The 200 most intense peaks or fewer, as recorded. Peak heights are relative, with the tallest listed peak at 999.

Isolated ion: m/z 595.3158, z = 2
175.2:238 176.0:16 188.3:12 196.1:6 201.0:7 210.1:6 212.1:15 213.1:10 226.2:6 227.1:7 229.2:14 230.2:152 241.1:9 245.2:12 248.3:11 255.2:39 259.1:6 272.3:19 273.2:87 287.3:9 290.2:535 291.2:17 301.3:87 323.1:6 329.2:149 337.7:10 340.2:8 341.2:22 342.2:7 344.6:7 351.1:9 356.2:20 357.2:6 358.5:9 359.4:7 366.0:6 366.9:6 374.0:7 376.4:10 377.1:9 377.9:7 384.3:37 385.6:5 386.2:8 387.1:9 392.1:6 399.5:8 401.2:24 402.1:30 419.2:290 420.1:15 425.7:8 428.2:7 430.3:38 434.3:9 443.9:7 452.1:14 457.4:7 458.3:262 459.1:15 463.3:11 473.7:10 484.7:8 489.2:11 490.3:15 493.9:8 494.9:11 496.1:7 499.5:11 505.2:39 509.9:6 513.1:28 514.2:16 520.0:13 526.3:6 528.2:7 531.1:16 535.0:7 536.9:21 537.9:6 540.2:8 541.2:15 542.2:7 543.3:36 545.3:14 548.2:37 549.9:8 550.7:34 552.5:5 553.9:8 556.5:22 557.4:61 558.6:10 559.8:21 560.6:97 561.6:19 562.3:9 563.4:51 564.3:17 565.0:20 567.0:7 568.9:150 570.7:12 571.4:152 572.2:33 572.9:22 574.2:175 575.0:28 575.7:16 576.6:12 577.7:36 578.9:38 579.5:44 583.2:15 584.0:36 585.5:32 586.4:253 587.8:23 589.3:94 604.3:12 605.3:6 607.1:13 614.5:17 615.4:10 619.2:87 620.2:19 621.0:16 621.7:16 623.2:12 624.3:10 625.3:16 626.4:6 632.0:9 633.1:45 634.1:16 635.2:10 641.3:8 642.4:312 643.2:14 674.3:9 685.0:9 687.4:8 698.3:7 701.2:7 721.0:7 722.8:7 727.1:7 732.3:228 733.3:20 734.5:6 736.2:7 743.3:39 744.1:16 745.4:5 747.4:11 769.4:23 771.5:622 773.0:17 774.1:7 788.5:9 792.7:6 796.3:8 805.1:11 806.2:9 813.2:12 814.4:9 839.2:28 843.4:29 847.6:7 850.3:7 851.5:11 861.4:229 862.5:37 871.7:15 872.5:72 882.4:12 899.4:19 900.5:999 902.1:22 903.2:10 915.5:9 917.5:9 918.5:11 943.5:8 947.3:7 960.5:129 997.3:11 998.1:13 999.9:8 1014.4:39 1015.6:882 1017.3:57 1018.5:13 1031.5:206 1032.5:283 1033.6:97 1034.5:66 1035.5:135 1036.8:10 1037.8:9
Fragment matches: 175.2: y1 | 290.2: y2 | 419.2: y3 | 548.2: y4 | 619.2: y5 | 732.3: y6 | 861.4: y7 | 329.2: b1 | 458.3: b2 | 571.4: b3 | 642.4: b4 | 771.5: b5 | 900.5: b6 | 1015.6: b7 | 273.2: y2-NH3 | 401.2: y3-H2O | 402.1: y3-NH3 | 843.4: y7-H2O | 430.3: a2 | 543.3: a3 | 872.5: a6 | 301.3: a1 or y5-H2O++ | 586.4: p-H2O++ | 420.1: y3 isotope | 459.1: b2 isotope | 572.2: b3 isotope | 620.2: y5 isotope | 643.2: b4 isotope | 733.3: y6 isotope | 862.5: y7 isotope
Candidate sequences:
- (+229.16)-VELAEEDR	confident
Modified residues: a TMT 6/10/11-plex tag on the N-terminus
Molecular formula: C47[13C]4H85N12[15N]O19
Error: -1.6 ppm
Share of listed intensity explained: 60%
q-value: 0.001
Source protein: Transmembrane protein 231 (PAPYR_1849, A0ABQ8UVF8)
Taxon: Paratrimastix pyriformis

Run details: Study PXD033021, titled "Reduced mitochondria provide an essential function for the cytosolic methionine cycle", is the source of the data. Species: Paratrimastix pyriformis. The sample: material: cells; tmt channels: differential centrifugation subcellular fractions (LOPIT). Cleaved with trypsin. Instrument: Orbitrap Fusion (fragmentation by CID). Fragment m/z values are accurate only to about 0.5.